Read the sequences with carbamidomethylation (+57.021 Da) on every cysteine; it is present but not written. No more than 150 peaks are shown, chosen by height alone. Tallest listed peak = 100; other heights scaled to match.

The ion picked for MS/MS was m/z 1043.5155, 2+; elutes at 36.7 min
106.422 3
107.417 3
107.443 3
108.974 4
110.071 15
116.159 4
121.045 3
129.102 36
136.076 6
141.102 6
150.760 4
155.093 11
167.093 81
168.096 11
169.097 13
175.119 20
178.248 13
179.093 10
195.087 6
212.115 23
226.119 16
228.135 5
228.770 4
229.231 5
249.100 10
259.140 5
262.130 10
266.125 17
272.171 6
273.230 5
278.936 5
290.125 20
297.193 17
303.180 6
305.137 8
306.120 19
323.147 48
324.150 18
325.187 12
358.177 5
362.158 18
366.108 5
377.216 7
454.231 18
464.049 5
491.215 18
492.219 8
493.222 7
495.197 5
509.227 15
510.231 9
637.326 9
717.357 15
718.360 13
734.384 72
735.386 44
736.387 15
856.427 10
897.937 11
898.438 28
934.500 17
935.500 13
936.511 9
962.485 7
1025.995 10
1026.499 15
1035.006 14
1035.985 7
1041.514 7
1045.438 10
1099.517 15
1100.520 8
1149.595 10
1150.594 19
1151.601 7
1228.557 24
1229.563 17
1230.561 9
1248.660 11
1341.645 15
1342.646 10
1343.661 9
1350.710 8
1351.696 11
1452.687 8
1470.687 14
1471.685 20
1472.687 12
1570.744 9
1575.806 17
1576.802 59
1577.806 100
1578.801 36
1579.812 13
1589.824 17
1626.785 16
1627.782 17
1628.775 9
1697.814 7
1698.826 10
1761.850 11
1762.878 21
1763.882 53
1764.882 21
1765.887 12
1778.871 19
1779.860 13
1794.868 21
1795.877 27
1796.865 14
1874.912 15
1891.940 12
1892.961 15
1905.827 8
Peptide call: YKPAGVEIENETW(kyn)LNYR - unlikely, 35% / anything else - likely, 65%
Matched peaks: y1 at 175.119, y6 at 856.427, y8 at 1099.517, y9 at 1228.557, y10 at 1341.645, y11 at 1470.687, y13 at 1626.785, y14 at 1697.814, y15 at 1794.868, y15++ at 897.937, y11-H2O at 1452.687, parent-NH3++ at 1035.006, immonium Y at 136.076, y8 13C at 1100.520, y9 13C at 1229.563, y9 13C2 at 1230.561, y10 13C at 1342.646, y10 13C2 at 1343.661, y11 13C at 1471.685, y11 13C2 at 1472.687, y13 13C at 1627.782, y13 13C2 at 1628.775, y14 13C at 1698.826, y15 13C at 1795.877, y15 13C2 at 1796.865

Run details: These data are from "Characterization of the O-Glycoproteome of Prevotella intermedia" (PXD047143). The sample analysed here came from Prevotella intermedia ATCC 25611 = DSM 20706. The sample: strain: ATCC 25611. Digested with trypsin. Which instrument? Orbitrap Fusion Lumos.